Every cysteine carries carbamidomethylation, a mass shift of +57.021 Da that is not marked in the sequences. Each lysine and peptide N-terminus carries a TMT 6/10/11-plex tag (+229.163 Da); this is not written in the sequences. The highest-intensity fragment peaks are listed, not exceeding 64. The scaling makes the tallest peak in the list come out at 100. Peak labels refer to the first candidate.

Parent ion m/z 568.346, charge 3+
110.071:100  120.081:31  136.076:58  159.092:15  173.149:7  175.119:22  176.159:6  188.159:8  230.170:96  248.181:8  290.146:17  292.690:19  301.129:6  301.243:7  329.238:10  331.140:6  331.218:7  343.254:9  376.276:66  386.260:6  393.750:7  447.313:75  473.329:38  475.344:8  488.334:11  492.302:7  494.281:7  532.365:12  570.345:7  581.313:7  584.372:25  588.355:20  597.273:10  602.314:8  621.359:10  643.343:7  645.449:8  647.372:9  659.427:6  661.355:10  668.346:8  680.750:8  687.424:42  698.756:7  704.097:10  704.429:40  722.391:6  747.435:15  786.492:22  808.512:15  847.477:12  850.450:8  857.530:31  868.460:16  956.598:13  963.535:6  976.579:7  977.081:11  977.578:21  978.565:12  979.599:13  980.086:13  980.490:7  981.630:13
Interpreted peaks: 376.28 is y1, 447.31 is y2, 584.37 is y3, 292.69 is y3^2, 747.44 is y4, 588.36 is b4, 687.42 is b5, 786.49 is b6, 857.53 is b7, 956.60 is b8, 570.35 is b4-H2O, 473.33 is a3, 659.43 is a5, 301.13 is int YH, 110.07 is immonium H, 136.08 is immonium Y, 230.17 is intact tag
Suggested sequence: GTLSVVAVYHAK 0.99
Modifications: only the fixed ones; Chemical formula: C73[13C]8H133N17[15N]2O20; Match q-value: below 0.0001; Source protein: Complement C3 (C3, P01027); Order taken from the database: G1-S4

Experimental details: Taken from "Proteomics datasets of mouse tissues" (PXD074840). The sample under study is from Mus musculus. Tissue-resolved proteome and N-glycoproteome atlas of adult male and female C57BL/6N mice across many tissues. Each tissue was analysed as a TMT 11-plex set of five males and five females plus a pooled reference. Sample conditions: strain: C57BL/6N; sex: male and female mixed in TMT set. Digestion enzyme: trypsin. Instrument used: Orbitrap Exploris 240. Fragmentation used: HCD.